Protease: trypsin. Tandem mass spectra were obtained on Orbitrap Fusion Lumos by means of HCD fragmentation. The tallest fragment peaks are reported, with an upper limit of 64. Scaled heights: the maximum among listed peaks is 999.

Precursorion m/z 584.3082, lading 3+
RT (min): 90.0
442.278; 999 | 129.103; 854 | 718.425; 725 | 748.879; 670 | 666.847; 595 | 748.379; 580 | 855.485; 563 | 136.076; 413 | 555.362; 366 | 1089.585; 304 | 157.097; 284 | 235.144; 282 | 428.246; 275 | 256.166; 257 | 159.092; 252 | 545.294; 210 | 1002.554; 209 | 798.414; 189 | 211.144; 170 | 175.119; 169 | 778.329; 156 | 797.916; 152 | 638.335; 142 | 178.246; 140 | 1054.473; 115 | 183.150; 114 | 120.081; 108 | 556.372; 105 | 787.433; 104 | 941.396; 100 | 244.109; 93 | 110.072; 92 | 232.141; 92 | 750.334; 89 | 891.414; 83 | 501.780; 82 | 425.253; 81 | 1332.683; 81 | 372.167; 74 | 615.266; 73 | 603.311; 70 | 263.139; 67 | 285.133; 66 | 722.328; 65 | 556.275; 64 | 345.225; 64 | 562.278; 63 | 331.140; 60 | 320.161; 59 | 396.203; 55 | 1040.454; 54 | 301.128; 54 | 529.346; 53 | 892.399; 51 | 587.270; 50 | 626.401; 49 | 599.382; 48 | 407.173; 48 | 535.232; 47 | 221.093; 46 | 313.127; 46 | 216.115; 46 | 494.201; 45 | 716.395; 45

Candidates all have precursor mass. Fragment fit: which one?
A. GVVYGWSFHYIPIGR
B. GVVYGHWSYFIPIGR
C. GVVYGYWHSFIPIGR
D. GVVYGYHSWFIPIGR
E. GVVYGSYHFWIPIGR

Option A.

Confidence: 99%
Annotation: 175.119 (y(1)); 232.141 (y(2)); 345.225 (y(3)); 442.278 (y(4)); 555.362 (y(5)); 718.425 (y(6)); 855.485 (y(7)); 428.246 (y(7)++); 1002.554 (y(8)); 501.780 (y(8)++); 1089.585 (y(9)); 545.294 (y(9)++); 638.335 (y(10)++); 1332.683 (y(11)); 666.847 (y(11)++); 748.379 (y(12)++); 797.916 (y(13)++); 157.097 (b(2)); 256.166 (b(3)); 425.253 (y(4)-NH3); 129.103 (a(2)); 183.150 (internal-IP-CO); 211.144 (internal-IP); 216.115 (internal-GW-CO); 221.093 (internal-YG); 235.144 (internal-VY-CO); 244.109 (internal-GW); 263.139 (internal-VY); 285.133 (internal-FH); 301.128 (internal-HY); 320.161 (internal-VYG); 331.140 (internal-GWS); 372.167 (internal-SFH); 407.173 (internal-YGW); 494.201 (internal-YGWS); 535.232 (internal-SFHY); 110.072 (immonium H); 120.081 (immonium F); 136.076 (immonium Y); 159.092 (immonium W); 748.879 (y(12)++ iso1); 798.414 (y(13)++ iso1)